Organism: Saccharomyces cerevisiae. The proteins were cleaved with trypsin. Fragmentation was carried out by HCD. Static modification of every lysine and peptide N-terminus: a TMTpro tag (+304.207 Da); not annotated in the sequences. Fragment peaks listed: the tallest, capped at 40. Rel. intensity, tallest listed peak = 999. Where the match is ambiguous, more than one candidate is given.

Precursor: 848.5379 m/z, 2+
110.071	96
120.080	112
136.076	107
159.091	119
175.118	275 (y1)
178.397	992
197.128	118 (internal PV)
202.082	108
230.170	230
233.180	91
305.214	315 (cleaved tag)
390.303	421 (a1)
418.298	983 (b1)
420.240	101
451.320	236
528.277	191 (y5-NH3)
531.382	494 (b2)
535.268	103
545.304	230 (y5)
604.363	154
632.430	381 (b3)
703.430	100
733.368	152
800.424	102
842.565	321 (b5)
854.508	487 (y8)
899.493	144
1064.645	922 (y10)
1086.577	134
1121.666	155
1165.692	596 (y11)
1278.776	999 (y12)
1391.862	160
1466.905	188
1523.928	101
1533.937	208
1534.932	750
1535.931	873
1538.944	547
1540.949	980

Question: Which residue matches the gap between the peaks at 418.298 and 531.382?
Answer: A gap of 113.084 fits leucine or isoleucine (L/I), residue mass 113.084.

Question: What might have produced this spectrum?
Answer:
#1 IITPIPVLPSSVR (prob. 0.99)

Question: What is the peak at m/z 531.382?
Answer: For m/z 531.382, the assignment is b2: the first 2 residues (II), charge 1+.